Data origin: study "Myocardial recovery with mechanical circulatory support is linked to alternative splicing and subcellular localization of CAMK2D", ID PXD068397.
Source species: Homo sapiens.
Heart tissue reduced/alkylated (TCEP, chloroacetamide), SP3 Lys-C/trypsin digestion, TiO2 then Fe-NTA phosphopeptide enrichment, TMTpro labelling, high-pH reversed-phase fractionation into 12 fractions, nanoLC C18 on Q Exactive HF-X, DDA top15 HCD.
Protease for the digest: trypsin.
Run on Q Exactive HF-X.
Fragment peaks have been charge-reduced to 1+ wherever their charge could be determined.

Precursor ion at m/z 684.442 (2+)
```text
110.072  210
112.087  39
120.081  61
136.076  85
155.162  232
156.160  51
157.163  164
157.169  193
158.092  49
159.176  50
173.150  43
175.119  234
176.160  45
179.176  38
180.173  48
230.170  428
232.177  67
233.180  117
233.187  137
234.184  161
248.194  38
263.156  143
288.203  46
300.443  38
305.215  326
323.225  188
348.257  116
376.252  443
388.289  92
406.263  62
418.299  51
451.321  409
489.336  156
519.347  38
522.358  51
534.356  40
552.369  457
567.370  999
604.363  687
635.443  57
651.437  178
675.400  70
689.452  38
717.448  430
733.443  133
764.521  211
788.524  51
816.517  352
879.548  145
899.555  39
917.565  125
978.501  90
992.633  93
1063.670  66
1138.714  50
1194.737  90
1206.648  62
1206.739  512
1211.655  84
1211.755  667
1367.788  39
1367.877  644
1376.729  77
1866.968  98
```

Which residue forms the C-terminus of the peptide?
Lysine, i.e. K.

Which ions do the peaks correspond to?
451.321 y1 +K(tmtpro), 552.369 y2 +T, 651.437 y3 +V, 764.521 y4 +L, 879.548 y5 +D, 992.633 y6 +I, 376.252 b1 +(tmtpro)-A, 489.336 b2 +I, 604.363 b3 +D, 717.448 b4 +L, 816.517 b5 +V, 917.565 b6 +T, 534.356 y2-H2O, 899.555 b6-H2O, 348.257 a1, 689.452 a4, 788.524 a5, 1367.877 prec, 305.215 tag ion

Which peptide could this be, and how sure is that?
(tmtpro)-AIDLVTK(tmtpro), confident, 99%

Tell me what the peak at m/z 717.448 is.
That's b4 at m/z 717.448, in other words the first 4 residues (AIDL), charge 1+.